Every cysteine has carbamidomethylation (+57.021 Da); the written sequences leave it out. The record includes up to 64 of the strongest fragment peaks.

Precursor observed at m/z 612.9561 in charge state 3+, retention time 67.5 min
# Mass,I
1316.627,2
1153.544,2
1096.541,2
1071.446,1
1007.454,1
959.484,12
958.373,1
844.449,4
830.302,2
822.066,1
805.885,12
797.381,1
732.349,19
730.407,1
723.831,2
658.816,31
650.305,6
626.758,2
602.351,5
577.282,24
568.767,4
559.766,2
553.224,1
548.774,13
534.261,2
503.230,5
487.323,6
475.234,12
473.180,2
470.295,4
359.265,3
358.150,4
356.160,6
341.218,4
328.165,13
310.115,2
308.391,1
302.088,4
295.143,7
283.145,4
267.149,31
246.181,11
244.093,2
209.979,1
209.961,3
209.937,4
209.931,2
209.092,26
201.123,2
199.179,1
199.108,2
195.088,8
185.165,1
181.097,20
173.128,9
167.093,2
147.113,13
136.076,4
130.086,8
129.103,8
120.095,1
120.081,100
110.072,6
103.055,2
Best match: EPFFYGHDNQDQLVK, 0.99
Modifications: none
Formula: C84H117N21O26
Calculated monoisotopic mass: 1835.8479 Da
Share of listed intensity explained: 81%
Bond coverage: 13 of 14
Measured neutral mass: 1835.846 Da
Annotated peaks: imm H at 110.072, imm F at 120.081, y1-H2O at 129.103, y1-NH3 at 130.086, imm Y at 136.076, y1 at 147.113, GH-CO internal at 167.093, GH internal at 195.088, a2 at 199.108, b2-H2O at 209.092, QD internal at 244.093, y2 at 246.181, FF-CO internal at 267.149, FF internal at 295.143, GHD internal at 310.115, QLV internal at 341.218, b3-H2O at 356.160, YGH internal at 358.150, y3 at 359.265, y4-NH3 at 470.295, YGHD internal at 473.180, y4 at 487.323, b4-H2O at 503.230, y9^2 at 548.774, y10-NH3^2 at 568.767, y10^2 at 577.282, y5 at 602.351, y11-NH3^2 at 650.305, y11^2 at 658.816, y12-NH3^2 at 723.831, y6 at 730.407, y12^2 at 732.349, y13-NH3^2 at 797.381, y13^2 at 805.885, y7 at 844.449, y8 at 959.484, y9 at 1096.541, y10 at 1153.544, y11 at 1316.627

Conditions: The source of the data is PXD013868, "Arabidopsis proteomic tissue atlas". The specimen is from Arabidopsis thaliana. Conditions of this sample: strain: Columbia-0; genotype: wild type. The peptides result from digestion with trypsin. Mass spectrometer: Q Exactive HF. Fragmentation method: HCD.